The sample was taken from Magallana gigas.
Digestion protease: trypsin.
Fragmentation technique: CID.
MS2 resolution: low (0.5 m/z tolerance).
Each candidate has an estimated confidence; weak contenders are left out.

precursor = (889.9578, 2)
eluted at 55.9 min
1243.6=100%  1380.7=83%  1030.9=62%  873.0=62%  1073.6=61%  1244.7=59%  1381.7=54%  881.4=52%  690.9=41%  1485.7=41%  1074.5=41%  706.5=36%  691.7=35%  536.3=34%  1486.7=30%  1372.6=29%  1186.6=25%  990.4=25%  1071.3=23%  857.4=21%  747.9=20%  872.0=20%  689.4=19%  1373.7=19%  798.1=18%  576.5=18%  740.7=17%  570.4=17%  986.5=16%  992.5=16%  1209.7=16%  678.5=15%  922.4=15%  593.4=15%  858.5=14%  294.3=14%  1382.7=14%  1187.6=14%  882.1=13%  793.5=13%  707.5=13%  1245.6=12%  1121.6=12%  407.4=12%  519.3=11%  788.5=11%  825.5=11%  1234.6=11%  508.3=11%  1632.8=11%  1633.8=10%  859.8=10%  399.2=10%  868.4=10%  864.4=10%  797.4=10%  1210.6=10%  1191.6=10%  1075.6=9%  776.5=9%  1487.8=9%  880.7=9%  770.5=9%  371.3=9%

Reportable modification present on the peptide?
No.

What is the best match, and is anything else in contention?
ANNVHGLSESSLYIFK [0.99]

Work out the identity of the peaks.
[(294.3, "y2"), (399.2, "b4"), (407.4, "y3"), (508.3, "a5"), (519.3, "b5-NH3"), (536.3, "b5"), (570.4, "y4"), (689.4, "b7-NH3"), (690.9, "y12^2"), (706.5, "b7"), (707.5, "b7 13C"), (770.5, "y6"), (788.5, "y14-H2O^2"), (793.5, "b8"), (797.4, "y14^2"), (857.4, "y7"), (858.5, "y7 13C"), (881.4, "precursor-H2O^2"), (922.4, "b9"), (986.5, "y8"), (992.5, "b10-NH3"), (1073.6, "y9"), (1074.5, "y9 13C"), (1186.6, "y10"), (1187.6, "y10 13C"), (1191.6, "b12-H2O"), (1243.6, "y11"), (1244.7, "y11 13C"), (1372.6, "b13"), (1373.7, "b13 13C"), (1380.7, "y12"), (1381.7, "y12 13C"), (1485.7, "b14"), (1486.7, "b14 13C"), (1632.8, "b15"), (1633.8, "b15 13C")]

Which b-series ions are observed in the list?
b4, b5, b7, b8, b9, b13, b14 and b15.